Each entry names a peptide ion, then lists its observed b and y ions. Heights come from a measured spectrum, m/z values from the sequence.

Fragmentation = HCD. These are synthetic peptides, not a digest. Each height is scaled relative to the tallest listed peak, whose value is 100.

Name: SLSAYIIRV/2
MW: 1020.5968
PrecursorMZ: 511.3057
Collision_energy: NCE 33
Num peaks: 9
201.1234 28 b2+
274.1874 6 y2+
288.1554 7 b3+
332.2130 2 y5++
387.2714 13 y3+
500.3555 22 y4+
663.4188 40 y5+
734.4559 22 y6+
821.4880 100 y7+

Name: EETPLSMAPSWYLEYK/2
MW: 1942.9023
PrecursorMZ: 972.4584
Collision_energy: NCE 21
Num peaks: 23
147.1128 2 y1+
259.0925 4 b2+
310.1761 6 y2+
360.1401 9 b3+
439.2187 3 y3+
570.2770 7 b5+
657.3090 7 b6+
715.3661 5 y5+
788.3495 15 b7+
792.8920 100 y13++
843.4158 28 y14++
859.3866 26 b8+
901.4454 1 y6+
988.4775 1 y7+
1085.5303 63 y8+
1156.5674 38 y9+
1229.5507 2 b11+
1287.6078 15 y10+
1374.6399 16 y11+
1392.6140 1 b12+
1487.7239 1 y12+
1584.7767 8 y13+
1634.7407 1 b14+

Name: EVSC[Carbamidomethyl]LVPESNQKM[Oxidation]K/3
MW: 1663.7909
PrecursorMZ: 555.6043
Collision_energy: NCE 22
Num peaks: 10
229.1183 10 b2+
376.1920 2 y6++
489.2397 100 y8++
538.7739 47 y9++
589.2650 1 b5+
595.3159 38 y10++
675.3312 16 y11++
718.8472 66 y12++
768.3815 1 y13++
977.4720 7 y8+

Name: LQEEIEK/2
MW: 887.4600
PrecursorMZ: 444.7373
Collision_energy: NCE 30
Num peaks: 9
147.1128 26 y1+
242.1499 32 b2+
276.1554 30 y2+
371.1925 4 b3+
388.1953 3 y6++
389.2395 23 y3+
518.2820 17 y4+
647.3246 100 y5+
775.3832 53 y6+

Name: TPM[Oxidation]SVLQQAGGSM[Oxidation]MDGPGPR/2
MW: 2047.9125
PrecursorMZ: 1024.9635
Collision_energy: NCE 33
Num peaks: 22
175.1190 14 y1+
199.1077 6 b2+
272.1717 4 y2+
346.1431 6 b3+
426.2459 9 y4+
433.1751 20 b4+
483.2674 100 y5+
532.2436 17 b5+
598.2944 7 y6+
645.3276 9 b6+
773.3862 6 b7+
876.3702 4 y8+
901.4448 4 b8+
963.4023 5 y9+
972.4819 3 b9+
1020.4237 11 y10+
1077.4452 32 y11+
1148.4823 32 y12+
1276.5409 25 y13+
1404.5995 21 y14+
1517.6835 28 y15+
1703.7839 9 y17+

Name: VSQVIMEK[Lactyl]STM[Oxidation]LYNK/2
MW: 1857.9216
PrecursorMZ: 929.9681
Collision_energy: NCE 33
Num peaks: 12
147.1128 20 y1+
187.1077 9 b2+
261.1557 32 y2+
315.1663 100 b3+
414.2347 57 b4+
424.2191 36 y3+
537.3031 27 y4+
872.4182 27 y7+
1072.5343 14 y8+
1201.5769 30 y9+
1332.6174 48 y10+
1445.7014 33 y11+

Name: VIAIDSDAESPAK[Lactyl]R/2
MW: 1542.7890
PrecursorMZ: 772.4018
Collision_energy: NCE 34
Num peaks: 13
175.1190 37 y1+
213.1598 66 b2+
284.1969 54 b3+
543.3250 24 y4+
574.2650 3 y10++
630.3569 43 y5+
759.3995 25 y6+
830.4366 41 y7+
945.4636 24 y8+
1032.4956 53 y9+
1147.5226 100 y10+
1260.6067 29 y11+
1331.6438 58 y12+

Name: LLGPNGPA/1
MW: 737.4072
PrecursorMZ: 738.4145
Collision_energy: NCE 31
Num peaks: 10
187.1077 33 y2+
227.1754 3 b2+
244.1292 16 y3+
284.1969 6 b3+
358.1721 4 y4+
455.2249 48 y5+
495.2926 9 b5+
512.2463 100 y6+
552.3140 11 b6+
625.3304 12 y7+

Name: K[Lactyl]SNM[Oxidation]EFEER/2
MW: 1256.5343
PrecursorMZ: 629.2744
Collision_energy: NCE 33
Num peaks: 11
175.1190 100 y1+
288.1554 18 b2+
304.1616 14 y2+
355.1612 5 y5++
402.1983 10 b3+
433.2041 7 y3+
477.6973 13 b7++
580.2725 14 y4+
709.3151 6 y5+
954.3873 11 b7+
970.3935 4 y7+